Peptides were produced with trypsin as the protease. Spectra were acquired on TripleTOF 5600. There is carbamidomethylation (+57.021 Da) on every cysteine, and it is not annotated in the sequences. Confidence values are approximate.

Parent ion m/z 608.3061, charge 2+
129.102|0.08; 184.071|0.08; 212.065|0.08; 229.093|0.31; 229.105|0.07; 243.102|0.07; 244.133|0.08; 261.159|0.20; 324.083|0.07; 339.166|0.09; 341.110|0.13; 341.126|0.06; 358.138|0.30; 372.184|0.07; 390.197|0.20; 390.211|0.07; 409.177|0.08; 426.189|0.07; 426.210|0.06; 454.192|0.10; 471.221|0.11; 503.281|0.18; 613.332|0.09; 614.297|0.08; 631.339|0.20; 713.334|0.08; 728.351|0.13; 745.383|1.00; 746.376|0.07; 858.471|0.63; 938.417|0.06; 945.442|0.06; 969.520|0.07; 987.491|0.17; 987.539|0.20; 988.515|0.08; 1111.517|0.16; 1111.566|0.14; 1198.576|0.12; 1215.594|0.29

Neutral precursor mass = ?
1214.598 Da, from (m/z − 1.00728) × 2.

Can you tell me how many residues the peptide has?
10 residues long.

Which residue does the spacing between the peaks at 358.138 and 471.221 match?
The gap amounts to 113.083; the matching residue is leucine or isoleucine (L/I) at residue mass 113.084.

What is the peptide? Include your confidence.
NNEINQLENK (prob. 99%)

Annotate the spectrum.
y(6) 745.383 | y(7) 858.471 | b(2) 229.093 | b(3) 358.138 | parent 1215.594 | y(2) 261.159 | y(3) 390.197 | y(5) 631.339 | y(4) 503.281 | y(8) 987.491 | b(3)-NH3 341.110 | y(6)-NH3 728.351 | b(4) 471.221 | b(4)-NH3 454.192 | y(5)-H2O 613.332 | b(2)-NH3 212.065 | y(1)-H2O 129.102 | y(2)-NH3 244.133 | b(6) 713.334 | y(3)-H2O 372.184 | b(8)-NH3 938.417

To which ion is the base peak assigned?
Ion: y(6). m/z: 745.383. Corresponds to the last 6 residues (NQLENK), charge 1+.

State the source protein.
Major antigen (A0A0K0ES28), residues 646 to 655.

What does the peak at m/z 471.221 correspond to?
The peak at m/z 471.221 belongs to b(4), i.e. the first 4 residues (NNEI), charge 1+.

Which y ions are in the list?
y2, y3, y4, y5, y6, y7 and y8.